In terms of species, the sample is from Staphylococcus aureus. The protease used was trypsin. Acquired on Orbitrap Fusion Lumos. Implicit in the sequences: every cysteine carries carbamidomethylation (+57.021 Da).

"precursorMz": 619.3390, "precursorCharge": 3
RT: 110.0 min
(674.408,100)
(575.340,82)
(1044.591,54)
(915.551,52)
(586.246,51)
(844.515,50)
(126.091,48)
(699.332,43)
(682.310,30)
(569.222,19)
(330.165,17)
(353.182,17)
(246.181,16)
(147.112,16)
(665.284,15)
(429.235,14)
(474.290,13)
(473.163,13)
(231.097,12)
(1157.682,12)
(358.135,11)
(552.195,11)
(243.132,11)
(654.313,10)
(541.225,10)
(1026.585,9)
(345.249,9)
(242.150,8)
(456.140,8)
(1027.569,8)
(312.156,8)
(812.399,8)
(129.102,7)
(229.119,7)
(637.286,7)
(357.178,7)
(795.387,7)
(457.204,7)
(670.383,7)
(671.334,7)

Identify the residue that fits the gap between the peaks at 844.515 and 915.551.
Measured gap 71.036 versus residue mass 71.037: a match to alanine (A).

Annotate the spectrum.
* 147.11 = y1 +K
* 246.18 = y2 +V
* 345.25 = y3 +V
* 474.29 = y4 +E
* 575.34 = y5 +T
* 674.41 = y6 +V
* 844.52 = y7 +K(ac)
* 915.55 = y8 +A
* 1044.59 = y9 +E
* 1157.68 = y10 +I
* 229.12 = b2 +LD
* 457.20 = b4 +NN
* 586.25 = b5 +E
* 699.33 = b6 +I
* 129.10 = y1-H2O
* 1026.59 = y9-H2O
* 1027.57 = y9-NH3
* 569.22 = b5-NH3
* 682.31 = b6-NH3
* 795.39 = b7-NH3
* 671.33 = a6
* 231.10 = int TE
* 242.15 = int AK(ac)
* 243.13 = int EI
* 312.16 = int VTE-H2O
* 330.17 = int VTE
* 357.18 = int NEI
* 358.14 = int NNE
* 429.24 = int VTEV
* 473.16 = int DNNE
* 126.09 = imm(K(ac)-NH3)

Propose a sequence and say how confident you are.
LDNNEIIEAK(ac)VTEVVK
Est. probability: 90%
Other possibilities: -

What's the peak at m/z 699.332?
m/z 699.332 is labelled b6, which refers to the first 6 residues (LDNNEI), charge 1+.

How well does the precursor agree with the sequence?
Calculation gives m/z 619.3386, hence an error of +0.7 ppm.